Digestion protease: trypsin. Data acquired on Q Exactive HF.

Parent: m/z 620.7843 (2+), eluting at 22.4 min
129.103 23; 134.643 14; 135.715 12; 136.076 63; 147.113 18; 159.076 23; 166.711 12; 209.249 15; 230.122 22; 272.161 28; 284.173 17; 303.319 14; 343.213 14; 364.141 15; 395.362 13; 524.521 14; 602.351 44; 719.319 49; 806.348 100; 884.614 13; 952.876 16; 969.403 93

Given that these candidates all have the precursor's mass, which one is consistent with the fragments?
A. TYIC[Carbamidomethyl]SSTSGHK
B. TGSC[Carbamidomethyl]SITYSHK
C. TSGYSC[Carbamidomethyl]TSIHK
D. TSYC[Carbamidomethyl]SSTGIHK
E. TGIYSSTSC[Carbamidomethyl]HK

E; TGIYSSTSC[Carbamidomethyl]HK. The number of matched b and y ions is 2 for A, 3 for B, 2 for C, 2 for D and 7 for E.

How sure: firm
Annotated peaks:
* 806.35 = y7
* 969.40 = y8
* 136.08 = imm(Y)
* 719.32 = y6
* 272.16 = b3
* 129.10 = y1-H2O
* 159.08 = b2
* 147.11 = y1
* 284.17 = y2